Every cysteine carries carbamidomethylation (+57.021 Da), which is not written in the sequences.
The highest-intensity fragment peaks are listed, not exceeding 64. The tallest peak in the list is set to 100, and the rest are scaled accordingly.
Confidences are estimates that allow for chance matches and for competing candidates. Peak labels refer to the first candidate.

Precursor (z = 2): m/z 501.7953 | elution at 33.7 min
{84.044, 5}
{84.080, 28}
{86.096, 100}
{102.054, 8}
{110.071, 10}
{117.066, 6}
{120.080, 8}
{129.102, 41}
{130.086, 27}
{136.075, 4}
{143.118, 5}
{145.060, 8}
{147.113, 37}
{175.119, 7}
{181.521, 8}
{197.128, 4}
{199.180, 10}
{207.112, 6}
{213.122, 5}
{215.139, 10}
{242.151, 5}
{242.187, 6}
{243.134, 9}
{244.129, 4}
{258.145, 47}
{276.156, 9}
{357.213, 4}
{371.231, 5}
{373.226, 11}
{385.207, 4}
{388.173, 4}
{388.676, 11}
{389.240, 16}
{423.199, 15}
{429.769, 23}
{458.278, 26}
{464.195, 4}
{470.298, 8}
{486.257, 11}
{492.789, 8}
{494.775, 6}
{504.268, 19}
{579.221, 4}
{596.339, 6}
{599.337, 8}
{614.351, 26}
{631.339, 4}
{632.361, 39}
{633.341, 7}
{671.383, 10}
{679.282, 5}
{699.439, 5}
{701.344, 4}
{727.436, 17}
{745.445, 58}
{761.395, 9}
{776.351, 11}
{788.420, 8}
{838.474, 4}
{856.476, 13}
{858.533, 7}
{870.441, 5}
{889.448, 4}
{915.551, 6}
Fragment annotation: imm. E-H2O = 84.044, imm. K-NH3 = 84.080, imm. L/I = 86.096, imm. E = 102.054, a2 = 117.066, y1-H2O = 129.102, y1-NH3 = 130.086, b2 = 145.060, y1 = 147.113, int LE-CO = 215.139, int LK = 242.187, int LE = 243.134, int KD = 244.129, b3 = 258.145, y2 = 276.156, int LKD = 357.213, b4 = 371.231, y6^2+ = 373.226, y3 = 389.240, y7^2+ = 429.769, y8^2+ = 458.278, int LLKD = 470.298, y4-H2O = 486.257, p-H2O^2+ = 492.789, y4 = 504.268, b6-H2O = 596.339, b6 = 614.351, y5 = 632.361, a7 = 699.439, b7 = 727.436, y6 = 745.445, b8-H2O = 838.474, b8 = 856.476, y7 = 858.533, y8 = 915.551
Rank 1: SGLLKDLEK
Certainty: very strong, 99%
Theoretical neutral mass: 1001.5757 Da
Precursor mass error: +0.3 ppm
Backbone bonds with an ion: 8 of 8
Protein: aconitate hydratase (TGME49_226730, A0A125YJV5)
Location: 643-651
Species: Toxoplasma gondii
Neutral mass: 1001.576 Da
Order not fixed by the main ion series: none

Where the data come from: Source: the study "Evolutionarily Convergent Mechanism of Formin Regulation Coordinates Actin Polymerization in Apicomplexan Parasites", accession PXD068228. Sample from Toxoplasma gondii ME49. The sample: strain: ME49; extract: in-gel tryptic digest. Cleaved with trypsin. Instrument: Orbitrap Eclipse.